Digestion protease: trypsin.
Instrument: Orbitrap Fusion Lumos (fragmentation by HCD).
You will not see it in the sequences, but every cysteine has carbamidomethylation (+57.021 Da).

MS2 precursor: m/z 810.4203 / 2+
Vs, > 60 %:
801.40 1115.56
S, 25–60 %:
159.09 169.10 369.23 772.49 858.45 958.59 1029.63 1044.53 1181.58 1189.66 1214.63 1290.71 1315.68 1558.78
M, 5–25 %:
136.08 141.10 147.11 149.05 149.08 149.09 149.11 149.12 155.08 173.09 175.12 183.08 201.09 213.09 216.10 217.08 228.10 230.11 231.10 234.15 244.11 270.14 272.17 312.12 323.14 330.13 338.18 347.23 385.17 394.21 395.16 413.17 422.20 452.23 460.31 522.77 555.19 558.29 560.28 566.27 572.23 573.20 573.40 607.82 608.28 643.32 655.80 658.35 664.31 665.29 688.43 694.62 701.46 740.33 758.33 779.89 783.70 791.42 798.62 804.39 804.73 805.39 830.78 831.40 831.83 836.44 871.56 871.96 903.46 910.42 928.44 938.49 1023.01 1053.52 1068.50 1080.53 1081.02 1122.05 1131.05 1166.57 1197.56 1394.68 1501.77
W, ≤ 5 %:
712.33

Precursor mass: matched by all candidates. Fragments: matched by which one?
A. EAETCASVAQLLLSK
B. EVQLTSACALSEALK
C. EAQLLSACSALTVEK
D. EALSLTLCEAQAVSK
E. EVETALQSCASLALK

A, namely EAETCASVAQLLLSK.

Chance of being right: 0.99
Interpreted peaks:
mz,ion
147.11,y1 +K
234.15,y2 +S
347.23,y3 +L
460.31,y4 +L
573.40,y5 +L
701.46,y6 +Q
772.49,y7 +A
871.56,y8 +V
958.59,y9 +S
1029.63,y10 +A
1189.66,y11 +C
1290.71,y12 +T
201.09,b2 +EA
330.13,b3 +E
183.08,b2-H2O
312.12,b3-H2O
413.17,b4-H2O
573.20,b5-H2O
173.09,a2